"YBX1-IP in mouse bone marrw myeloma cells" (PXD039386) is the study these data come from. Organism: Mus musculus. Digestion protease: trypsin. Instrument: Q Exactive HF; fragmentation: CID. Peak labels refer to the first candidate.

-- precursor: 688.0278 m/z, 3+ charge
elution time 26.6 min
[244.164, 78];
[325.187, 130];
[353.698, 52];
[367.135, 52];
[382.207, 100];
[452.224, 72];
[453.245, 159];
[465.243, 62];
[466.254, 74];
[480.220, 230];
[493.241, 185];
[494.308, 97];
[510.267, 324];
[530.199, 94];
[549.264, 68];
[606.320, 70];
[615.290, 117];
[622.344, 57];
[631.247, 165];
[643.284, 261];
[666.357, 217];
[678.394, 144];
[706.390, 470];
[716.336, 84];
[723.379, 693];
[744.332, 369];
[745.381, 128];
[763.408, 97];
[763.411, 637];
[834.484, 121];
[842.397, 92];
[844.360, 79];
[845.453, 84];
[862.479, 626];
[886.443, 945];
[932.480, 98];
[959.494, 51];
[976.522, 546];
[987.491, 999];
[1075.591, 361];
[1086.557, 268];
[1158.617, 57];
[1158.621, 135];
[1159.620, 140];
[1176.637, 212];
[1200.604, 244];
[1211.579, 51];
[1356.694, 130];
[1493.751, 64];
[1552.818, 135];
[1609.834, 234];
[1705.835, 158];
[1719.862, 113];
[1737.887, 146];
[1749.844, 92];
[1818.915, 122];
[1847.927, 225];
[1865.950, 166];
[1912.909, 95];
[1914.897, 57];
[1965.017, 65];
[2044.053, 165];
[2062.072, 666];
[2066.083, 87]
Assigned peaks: 244.164 = y2 +PK, 494.308 = y4 +HI, 666.357 = y6 +GD, 723.379 = y7 +G, 886.443 = y8 +Y, 987.491 = y9 +T, 1086.557 = y10 +V, 1200.604 = y11 +N, 1356.694 = y13 +GV, 1552.818 = y15 +PV, 1609.834 = y16 +G, 1737.887 = y17 +Q, 1865.950 = y18 +Q, 1965.017 = y19 +V, 325.187 = b3 +PVQ, 453.245 = b4 +Q, 510.267 = b5 +G, 706.390 = b7 +PV, 763.411 = b8 +G, 862.479 = b9 +V, 976.522 = b10 +N, 1075.591 = b11 +V, 1176.637 = b12 +T, 1705.835 = b17, 1818.915 = b18 +I, 1847.927 = y18-H2O, 493.241 = b5-NH3, 845.453 = b9-NH3, 959.494 = b10-NH3, 1158.621 = b12-H2O, 1159.620 = b12-NH3, 678.394 = a7, 834.484 = a9, 2062.072 = parent, 367.135 = int. GGDH, 382.207 = int. QGPV
Best candidate: PVQQGPVGVNVTYGGDHIPK - very strong, 99%
Modifications: none; Elemental formula: C92H144N26O28; Explained intensity: 77%; Bond coverage: 16 of 19; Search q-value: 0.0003; Organism: Mus musculus